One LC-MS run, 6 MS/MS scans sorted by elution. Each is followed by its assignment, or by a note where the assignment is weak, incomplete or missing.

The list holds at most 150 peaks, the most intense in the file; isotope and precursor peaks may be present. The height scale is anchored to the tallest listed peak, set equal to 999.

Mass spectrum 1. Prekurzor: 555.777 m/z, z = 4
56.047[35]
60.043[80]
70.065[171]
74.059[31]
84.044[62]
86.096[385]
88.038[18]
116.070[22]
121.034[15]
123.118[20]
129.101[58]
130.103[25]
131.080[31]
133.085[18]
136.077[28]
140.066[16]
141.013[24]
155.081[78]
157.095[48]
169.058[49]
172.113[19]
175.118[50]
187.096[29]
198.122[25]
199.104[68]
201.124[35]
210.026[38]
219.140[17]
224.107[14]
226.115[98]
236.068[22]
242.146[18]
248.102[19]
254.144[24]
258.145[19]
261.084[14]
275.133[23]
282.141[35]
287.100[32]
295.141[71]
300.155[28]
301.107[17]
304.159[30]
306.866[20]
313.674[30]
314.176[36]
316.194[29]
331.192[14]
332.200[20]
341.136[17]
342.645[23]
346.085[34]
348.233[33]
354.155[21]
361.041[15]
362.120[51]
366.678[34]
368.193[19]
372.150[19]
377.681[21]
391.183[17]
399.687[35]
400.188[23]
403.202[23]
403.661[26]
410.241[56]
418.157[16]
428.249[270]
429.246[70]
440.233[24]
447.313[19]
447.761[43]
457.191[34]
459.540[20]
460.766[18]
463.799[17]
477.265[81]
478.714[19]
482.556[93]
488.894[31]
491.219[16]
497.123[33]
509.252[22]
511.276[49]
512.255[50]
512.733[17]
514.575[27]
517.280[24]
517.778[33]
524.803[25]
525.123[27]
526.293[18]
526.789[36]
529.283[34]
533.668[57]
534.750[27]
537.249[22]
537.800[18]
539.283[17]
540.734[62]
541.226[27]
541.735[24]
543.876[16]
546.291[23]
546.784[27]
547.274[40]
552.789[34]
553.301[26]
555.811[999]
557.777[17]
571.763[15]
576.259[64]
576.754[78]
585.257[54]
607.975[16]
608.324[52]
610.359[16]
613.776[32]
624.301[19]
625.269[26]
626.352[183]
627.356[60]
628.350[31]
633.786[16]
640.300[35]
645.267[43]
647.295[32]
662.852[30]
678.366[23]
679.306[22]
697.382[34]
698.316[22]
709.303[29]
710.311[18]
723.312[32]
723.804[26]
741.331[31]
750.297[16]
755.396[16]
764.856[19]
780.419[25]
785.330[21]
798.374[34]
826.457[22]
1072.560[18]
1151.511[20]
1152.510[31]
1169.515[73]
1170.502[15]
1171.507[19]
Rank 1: ERPEQGTN(deam)GGAAPQSLPTPPSK [70%]
Assignments: 74.059 y1++; 331.192 y3; 428.249 y4; 626.352 y6; 313.674 y6++; 826.457 y8; 526.293 y10++; 512.255 b4; 640.300 b5; 798.374 b7; 399.687 b7++; 1169.515 b12; 585.257 b12++; 633.786 b13++; 741.331 b15++; 129.101 y1-H2O; 314.176 y3-NH3; 157.095 y3-H2O++; 410.241 y4-H2O; 511.276 y5-H2O; 608.324 y6-H2O; 517.280 y10-H2O++; 517.778 y10-NH3++; 553.301 y11-NH3++; 679.306 b6-H2O; 391.183 b7-NH3++; 540.734 b11-H2O++; 541.226 b11-NH3++; 1151.511 b12-H2O; 1152.510 b12-NH3; 576.259 b12-H2O++; 576.754 b12-NH3++; 625.269 b13-NH3++; 198.122 int PQ-CO; 199.104 int PT; 226.115 int PQ; 282.141 int PPS; 368.193 int AAPQ; 60.043 imm(S); 70.065 imm(P); 84.044 imm(E-H2O); 86.096 imm(L/I); 400.188 b7++ isotope; 627.356 y6 isotope

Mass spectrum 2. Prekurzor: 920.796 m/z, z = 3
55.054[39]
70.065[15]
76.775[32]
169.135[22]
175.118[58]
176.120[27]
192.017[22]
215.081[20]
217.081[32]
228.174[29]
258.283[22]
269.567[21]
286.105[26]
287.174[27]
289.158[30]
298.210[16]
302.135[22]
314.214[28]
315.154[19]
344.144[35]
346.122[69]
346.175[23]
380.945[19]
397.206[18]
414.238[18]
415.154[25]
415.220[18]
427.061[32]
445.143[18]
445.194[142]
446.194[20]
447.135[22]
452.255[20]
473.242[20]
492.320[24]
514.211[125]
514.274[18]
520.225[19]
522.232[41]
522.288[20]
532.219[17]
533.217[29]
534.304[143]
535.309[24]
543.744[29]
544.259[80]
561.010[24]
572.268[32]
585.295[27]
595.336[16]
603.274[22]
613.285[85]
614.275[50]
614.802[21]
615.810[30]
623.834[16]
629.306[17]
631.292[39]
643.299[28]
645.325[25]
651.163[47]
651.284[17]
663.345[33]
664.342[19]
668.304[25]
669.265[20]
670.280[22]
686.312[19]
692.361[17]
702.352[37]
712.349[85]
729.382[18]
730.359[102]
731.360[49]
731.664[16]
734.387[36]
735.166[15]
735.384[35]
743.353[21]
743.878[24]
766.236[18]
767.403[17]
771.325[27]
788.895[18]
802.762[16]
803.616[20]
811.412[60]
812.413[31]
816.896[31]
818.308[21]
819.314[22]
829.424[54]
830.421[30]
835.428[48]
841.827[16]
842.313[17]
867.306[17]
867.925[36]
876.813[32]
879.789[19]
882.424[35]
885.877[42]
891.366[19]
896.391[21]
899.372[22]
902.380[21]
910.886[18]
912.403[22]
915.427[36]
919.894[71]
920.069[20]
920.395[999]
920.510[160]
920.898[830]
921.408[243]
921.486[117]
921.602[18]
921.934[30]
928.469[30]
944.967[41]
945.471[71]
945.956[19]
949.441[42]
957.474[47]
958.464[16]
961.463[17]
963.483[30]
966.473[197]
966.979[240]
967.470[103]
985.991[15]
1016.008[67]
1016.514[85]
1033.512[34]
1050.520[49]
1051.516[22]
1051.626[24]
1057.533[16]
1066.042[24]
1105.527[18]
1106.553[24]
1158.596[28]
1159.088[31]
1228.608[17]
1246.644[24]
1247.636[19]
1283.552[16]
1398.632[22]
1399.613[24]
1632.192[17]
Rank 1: TDEVSVVVPTSK(carb)DNPVSQTAEPVYR [85%]
Assignments: 175.118 y1; 534.304 y4; 663.345 y5; 734.387 y6; 835.428 y7; 963.483 y8; 1050.520 y9; 1246.644 y11; 623.834 y11++; 966.473 y17++; 1016.008 y18++; 1158.596 y21++; 217.081 b2; 346.122 b3; 445.194 b4; 532.219 b5; 631.292 b6; 730.359 b7; 829.424 b8; 645.325 y5-H2O; 945.471 y8-H2O; 473.242 y8-H2O++; 1033.512 y9-NH3; 1228.608 y11-H2O; 957.474 y17-H2O++; 1106.553 y20-NH3++; 514.211 b5-H2O; 613.285 b6-H2O; 712.349 b7-H2O; 811.412 b8-H2O; 1105.527 b21-NH3++; 298.210 int VVV; 302.135 int TAE; 344.144 int DEV; 397.206 int AEPV; 415.220 int EVSV; 572.268 int PTSK(carb)D; 686.312 int PTSK(carb)DN; 70.065 imm(P); 446.194 b4 isotope; 535.309 y4 isotope; 664.342 y5 isotope; 731.360 b7 isotope; 735.384 y6 isotope; 812.413 b8-H2O isotope; 830.421 b8 isotope; 966.979 y17++ isotope; 1016.514 y18++ isotope; 1051.516 y9 isotope; 1159.088 y21++ isotope

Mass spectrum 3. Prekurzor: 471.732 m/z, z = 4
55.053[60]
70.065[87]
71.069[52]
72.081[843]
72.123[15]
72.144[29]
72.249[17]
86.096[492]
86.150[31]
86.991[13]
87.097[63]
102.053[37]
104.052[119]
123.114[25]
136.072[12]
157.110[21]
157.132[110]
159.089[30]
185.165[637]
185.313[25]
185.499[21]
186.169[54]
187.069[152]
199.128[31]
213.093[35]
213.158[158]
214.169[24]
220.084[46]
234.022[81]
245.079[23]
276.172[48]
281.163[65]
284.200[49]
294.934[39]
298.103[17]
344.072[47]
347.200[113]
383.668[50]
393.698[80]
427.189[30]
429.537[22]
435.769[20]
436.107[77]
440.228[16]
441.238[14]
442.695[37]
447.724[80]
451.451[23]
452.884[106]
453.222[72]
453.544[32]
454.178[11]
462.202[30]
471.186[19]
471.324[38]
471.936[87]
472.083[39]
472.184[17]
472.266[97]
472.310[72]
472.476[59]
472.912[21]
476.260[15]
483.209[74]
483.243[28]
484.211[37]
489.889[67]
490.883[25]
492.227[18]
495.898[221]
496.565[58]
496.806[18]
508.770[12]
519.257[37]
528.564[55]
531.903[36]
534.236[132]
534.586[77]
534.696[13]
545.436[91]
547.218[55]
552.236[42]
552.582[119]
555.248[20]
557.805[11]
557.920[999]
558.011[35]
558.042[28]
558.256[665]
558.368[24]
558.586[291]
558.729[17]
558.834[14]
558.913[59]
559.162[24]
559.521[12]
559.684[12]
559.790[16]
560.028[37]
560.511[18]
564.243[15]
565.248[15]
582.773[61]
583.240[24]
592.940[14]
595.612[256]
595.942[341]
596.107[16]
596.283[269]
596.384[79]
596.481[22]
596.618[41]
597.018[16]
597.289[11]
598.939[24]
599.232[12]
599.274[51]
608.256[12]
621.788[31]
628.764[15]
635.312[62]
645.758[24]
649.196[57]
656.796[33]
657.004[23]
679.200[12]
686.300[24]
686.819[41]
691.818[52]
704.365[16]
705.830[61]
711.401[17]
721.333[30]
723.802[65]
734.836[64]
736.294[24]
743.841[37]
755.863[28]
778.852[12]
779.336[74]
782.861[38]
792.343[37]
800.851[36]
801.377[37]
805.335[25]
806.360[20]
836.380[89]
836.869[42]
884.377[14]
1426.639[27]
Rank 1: unidentified

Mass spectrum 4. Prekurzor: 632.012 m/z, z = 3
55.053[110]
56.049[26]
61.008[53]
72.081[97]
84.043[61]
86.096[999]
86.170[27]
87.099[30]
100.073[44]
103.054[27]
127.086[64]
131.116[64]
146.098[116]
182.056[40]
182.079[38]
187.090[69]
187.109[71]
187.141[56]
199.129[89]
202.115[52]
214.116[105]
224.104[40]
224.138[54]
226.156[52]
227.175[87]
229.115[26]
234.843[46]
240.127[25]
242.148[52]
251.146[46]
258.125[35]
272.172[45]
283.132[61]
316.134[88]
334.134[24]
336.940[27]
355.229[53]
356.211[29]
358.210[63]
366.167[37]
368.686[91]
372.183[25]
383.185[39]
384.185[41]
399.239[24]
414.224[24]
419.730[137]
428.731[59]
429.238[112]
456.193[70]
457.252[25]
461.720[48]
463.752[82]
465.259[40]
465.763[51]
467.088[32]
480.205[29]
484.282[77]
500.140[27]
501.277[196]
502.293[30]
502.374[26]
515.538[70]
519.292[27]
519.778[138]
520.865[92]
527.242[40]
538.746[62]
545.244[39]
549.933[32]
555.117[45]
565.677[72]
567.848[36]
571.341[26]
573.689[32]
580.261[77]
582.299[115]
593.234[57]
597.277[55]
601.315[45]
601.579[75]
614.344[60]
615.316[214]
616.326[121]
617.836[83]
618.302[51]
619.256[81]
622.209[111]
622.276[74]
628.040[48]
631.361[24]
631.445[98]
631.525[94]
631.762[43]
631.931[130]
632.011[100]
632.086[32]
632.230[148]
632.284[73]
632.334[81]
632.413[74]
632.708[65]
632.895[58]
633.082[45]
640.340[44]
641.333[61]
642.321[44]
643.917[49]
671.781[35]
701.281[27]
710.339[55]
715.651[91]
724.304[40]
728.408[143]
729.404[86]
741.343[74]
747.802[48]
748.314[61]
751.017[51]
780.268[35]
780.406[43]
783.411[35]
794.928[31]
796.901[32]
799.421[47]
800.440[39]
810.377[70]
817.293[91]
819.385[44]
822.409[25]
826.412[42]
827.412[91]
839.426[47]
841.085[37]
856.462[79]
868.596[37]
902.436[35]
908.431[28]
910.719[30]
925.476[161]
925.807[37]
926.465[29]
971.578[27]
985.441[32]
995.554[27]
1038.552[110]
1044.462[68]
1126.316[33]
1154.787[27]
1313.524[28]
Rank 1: K(carb)PEELWVIQINPQTR [85%]
Assignments: 501.277 y4; 251.146 y4++; 615.316 y5; 728.408 y6; 856.462 y7; 428.731 y7++; 527.242 b4; 640.340 b5; 826.412 b6; 925.476 b7; 1038.552 b8; 519.778 b8++; 839.426 y7-NH3; 419.730 y7-H2O++; 632.011 parent+++; 399.239 int LWV; 72.081 imm(V); 84.043 imm(E-H2O); 86.096 imm(L/I); 87.099 imm(L/I) isotope

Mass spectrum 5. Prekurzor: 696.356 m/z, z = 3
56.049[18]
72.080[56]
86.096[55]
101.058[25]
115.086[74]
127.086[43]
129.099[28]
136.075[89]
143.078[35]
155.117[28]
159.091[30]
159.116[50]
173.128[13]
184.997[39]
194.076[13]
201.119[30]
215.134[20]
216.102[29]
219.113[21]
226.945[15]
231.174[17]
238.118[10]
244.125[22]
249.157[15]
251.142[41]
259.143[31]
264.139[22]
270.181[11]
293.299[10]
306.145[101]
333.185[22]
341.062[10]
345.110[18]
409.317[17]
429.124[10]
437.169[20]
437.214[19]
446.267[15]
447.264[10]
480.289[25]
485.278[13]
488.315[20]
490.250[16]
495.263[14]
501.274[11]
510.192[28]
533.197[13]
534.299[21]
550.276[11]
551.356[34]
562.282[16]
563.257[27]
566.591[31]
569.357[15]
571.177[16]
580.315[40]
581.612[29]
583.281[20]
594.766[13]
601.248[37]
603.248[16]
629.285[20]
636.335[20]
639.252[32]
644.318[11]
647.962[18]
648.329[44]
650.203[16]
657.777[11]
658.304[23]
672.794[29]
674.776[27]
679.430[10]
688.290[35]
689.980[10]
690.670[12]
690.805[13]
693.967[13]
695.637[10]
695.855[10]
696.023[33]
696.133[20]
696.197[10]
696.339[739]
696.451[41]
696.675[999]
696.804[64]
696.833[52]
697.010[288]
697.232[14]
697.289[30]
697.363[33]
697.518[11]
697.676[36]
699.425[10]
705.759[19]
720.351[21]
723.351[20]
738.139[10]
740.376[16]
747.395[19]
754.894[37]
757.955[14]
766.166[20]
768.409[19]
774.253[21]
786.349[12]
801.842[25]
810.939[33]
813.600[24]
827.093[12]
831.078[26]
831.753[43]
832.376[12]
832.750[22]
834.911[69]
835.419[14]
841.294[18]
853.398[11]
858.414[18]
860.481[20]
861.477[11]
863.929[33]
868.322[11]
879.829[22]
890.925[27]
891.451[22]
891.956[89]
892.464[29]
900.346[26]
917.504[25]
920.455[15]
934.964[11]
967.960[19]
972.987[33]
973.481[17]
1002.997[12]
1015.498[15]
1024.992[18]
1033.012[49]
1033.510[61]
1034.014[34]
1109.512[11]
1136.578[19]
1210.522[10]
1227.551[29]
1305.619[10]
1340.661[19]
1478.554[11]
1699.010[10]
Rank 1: (carb)-VYLGDEAHELGLVDSLGTR [80%]
Assignments: 333.185 y3; 446.267 y4; 648.329 y6; 747.395 y7; 860.481 y8; 917.504 y9; 580.315 y11++; 834.911 y16++; 891.451 y17++; 972.987 y18++; 306.145 b2; 1227.551 b11; 1340.661 b12; 720.351 b13++; 259.143 y2-NH3; 740.376 y14-NH3++; 115.086 a1; 690.670 parent-NH3+++; 270.181 int GLV; 437.214 int HELG; 72.080 imm(V); 86.096 imm(L/I); 136.075 imm(Y); 835.419 y16++ isotope; 861.477 y8 isotope; 973.481 y18++ isotope

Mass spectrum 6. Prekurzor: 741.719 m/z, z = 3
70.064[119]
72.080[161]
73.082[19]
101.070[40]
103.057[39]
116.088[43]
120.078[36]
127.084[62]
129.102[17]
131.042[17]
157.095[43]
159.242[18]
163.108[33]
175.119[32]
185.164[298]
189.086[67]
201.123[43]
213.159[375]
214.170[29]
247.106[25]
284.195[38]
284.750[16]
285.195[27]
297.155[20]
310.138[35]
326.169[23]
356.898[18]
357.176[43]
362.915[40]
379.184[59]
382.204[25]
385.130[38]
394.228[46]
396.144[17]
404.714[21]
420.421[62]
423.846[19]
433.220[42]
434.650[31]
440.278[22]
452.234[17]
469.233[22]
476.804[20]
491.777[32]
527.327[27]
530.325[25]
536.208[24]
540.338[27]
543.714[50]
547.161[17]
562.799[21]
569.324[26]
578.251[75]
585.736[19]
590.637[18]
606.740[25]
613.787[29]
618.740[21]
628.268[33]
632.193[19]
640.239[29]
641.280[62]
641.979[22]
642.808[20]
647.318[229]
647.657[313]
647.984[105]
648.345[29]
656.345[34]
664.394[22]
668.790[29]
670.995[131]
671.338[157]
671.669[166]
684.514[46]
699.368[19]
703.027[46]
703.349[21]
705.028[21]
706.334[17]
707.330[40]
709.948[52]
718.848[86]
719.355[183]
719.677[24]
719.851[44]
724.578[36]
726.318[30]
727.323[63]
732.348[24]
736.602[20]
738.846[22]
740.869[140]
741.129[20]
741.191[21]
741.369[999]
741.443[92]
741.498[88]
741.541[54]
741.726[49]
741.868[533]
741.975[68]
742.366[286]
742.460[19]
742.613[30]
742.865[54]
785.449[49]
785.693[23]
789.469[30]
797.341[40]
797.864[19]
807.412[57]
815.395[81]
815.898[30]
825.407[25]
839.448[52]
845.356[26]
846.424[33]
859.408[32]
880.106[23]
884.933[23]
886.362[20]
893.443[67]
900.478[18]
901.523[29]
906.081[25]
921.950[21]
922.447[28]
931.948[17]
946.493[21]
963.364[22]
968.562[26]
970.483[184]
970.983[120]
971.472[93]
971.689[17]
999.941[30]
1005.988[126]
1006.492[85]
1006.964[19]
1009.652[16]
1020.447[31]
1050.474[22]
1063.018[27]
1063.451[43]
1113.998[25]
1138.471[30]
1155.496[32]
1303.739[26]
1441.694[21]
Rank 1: VLAPGGVFAVNEFDPETLLGR and a sodium ion in place of a proton (+21.982 Da), position not fixed by the fragments [30%]
Assignments: 175.119 y1; 785.449 y7; 922.447 y8; 706.334 y12++; 815.395 y14++; 893.443 y16++; 921.950 y17++; 970.483 y18++; 647.318 y18+++; 1005.988 y19++; 670.995 y19+++; 213.159 b2; 284.195 b3; 884.933 y16-NH3++; 185.164 a2; 70.064 imm(P); 72.080 imm(V); 120.078 imm(F); 73.082 imm(V) isotope; 647.657 y18+++ isotope; 815.898 y14++ isotope; 970.983 y18++ isotope; 1006.492 y19++ isotope

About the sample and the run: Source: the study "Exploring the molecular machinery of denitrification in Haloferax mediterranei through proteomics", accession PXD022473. The analysed material came from Haloferax mediterranei ATCC 33500. Membrane pellet solubilised with Triton X-100, enriched by DEAE-Sepharose then Q-Sepharose; TCA precipitation, reduction, alkylation, trypsin in-solution digestion, C18 desalting; Agilent 1290 LC with AdvanceBio peptide mapping column, 6550 QTOF, positive ESI, Auto MS/MS top 20. The sample: strain: R-4 (ATCC 33500); material: membrane fraction (detergent micelles); genotype: wild type; treatment: anaerobic with 50 mM nitrate (denitrifying); time: 6 days anaerobic incubation; medium: 20% salt water with 0.5% yeast extract; extract: Triton X-100 solubilised membrane proteins; method: reversed-phase peptide LC, positive ESI QTOF, Auto MS/MS. Proteolysis: trypsin. Ions fragmented via CID.